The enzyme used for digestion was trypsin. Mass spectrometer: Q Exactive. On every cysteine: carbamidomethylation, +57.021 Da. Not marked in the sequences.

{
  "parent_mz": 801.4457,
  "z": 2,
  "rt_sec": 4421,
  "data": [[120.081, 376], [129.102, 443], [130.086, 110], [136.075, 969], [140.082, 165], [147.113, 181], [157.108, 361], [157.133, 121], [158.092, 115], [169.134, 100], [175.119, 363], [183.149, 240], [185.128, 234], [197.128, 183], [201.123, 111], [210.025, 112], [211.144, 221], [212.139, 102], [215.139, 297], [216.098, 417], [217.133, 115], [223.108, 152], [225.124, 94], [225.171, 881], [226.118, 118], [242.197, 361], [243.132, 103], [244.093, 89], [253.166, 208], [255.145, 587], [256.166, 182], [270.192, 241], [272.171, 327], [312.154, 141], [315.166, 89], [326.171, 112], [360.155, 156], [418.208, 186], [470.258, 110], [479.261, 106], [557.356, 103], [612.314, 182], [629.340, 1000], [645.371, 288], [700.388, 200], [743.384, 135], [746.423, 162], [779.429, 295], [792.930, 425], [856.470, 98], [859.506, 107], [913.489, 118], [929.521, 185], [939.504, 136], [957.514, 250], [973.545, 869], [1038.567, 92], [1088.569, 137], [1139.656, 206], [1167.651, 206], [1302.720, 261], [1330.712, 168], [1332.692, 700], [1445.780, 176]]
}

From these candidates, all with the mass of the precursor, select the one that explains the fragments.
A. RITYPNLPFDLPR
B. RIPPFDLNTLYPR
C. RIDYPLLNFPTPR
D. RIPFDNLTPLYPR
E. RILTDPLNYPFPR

Option D. b and y ions that find a matching peak: 6 for A, 7 for B, 6 for C, 17 for D and 6 for E.

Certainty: almost certain
Peak identities: y1 +R at 175.119 | y2 +P at 272.171 | y5 +PLY at 645.371 | y6 +T at 746.423 | y7 +L at 859.506 | y8 +N at 973.545 | y9 +D at 1088.569 | y11 +PF at 1332.692 | y12 +I at 1445.780 | b2 +RI at 270.192 | b5 +PFD at 629.340 | b6 +N at 743.384 | b7 +L at 856.470 | b8 +T at 957.514 | b8++ at 479.261 | b10 +PL at 1167.651 | b11 +Y at 1330.712 | y1-H2O at 157.108 | y1-NH3 at 158.092 | y2-NH3 at 255.145 | y3-NH3 at 418.208 | b2-NH3 at 253.166 | b5-NH3 at 612.314 | b8-H2O at 939.504 | b8-H2O++ at 470.258 | a2 at 242.197 | a8 at 929.521 | a10 at 1139.656 | a11 at 1302.720 | parent-NH3++ at 792.930 | internal IP-CO at 183.149 | internal LT-H2O at 197.128 | internal IP at 211.144 | internal LT at 215.139 | internal PFD at 360.155 | Imm-F at 120.081 | Imm-Y at 136.075